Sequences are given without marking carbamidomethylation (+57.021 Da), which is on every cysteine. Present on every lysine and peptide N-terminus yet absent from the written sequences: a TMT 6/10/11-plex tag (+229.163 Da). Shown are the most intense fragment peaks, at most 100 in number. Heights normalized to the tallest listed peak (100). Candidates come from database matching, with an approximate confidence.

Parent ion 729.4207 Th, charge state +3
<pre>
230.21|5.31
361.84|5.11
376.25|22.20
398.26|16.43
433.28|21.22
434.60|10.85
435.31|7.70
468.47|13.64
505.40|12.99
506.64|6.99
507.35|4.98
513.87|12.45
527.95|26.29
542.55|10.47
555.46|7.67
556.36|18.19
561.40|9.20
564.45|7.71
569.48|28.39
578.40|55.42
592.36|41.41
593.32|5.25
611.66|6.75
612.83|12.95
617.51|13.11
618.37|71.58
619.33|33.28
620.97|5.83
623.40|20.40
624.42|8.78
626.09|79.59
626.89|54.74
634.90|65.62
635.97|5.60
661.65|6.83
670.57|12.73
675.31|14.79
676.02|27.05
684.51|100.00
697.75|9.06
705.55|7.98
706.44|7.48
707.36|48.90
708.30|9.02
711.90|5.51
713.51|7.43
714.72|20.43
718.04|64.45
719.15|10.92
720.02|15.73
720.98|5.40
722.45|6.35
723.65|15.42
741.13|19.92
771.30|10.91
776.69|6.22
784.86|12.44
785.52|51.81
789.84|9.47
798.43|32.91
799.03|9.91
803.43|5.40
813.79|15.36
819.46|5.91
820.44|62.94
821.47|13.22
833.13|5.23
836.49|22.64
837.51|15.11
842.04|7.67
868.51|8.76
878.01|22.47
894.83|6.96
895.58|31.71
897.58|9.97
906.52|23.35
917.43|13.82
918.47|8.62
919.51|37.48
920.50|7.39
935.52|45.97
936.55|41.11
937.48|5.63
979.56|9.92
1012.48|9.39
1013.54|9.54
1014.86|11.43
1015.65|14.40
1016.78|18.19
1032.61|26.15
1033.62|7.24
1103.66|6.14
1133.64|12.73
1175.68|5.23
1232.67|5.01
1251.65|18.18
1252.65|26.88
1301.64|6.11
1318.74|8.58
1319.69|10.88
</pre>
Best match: PAPGAVNVPAAGSHLGQGK
P(correct): 99%
Formula: C91[13C]8H162N26[15N]2O27 | Monoisotopic mass: 2185.2373 Da | Precursor mass error: +1.3 ppm | Matched intensity: 29% | Source protein: G2 and S phase-expressed protein 1 (GTSE1, Q9NYZ3) | Observed mass: 2185.240 Da | Stretches of unproven order: P1-A2, P3-A5, G12-S13, H14-L15
Fragment matches:
- y1, 376.25
- b2, 398.26
- y2, 433.28
- y9++, 542.55
- y3, 561.40
- y4, 618.37
- y4 iso1, 619.33
- b5, 623.40
- b5 iso1, 624.42
- y11++, 626.09
- y12++, 676.02
- y5-H2O, 713.51
- b6, 722.45
- parent-H2O+++, 723.65
- b15++, 784.86
- b16++, 813.79
- b7-NH3, 819.46
- b7, 836.49
- b7 iso1, 837.51
- y6, 868.51
- b8, 935.52
- y8, 1012.48
- b9, 1032.61
- b9 iso1, 1033.62
- b10, 1103.66
- y11, 1251.65
- b13, 1318.74

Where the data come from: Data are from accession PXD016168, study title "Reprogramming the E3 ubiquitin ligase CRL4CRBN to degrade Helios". This sample is of Homo sapiens origin. Protease for the digest: trypsin. Mass spectrometer Orbitrap Fusion Lumos, fragmentation CID. Expect fragment mass errors of up to 0.5 m/z.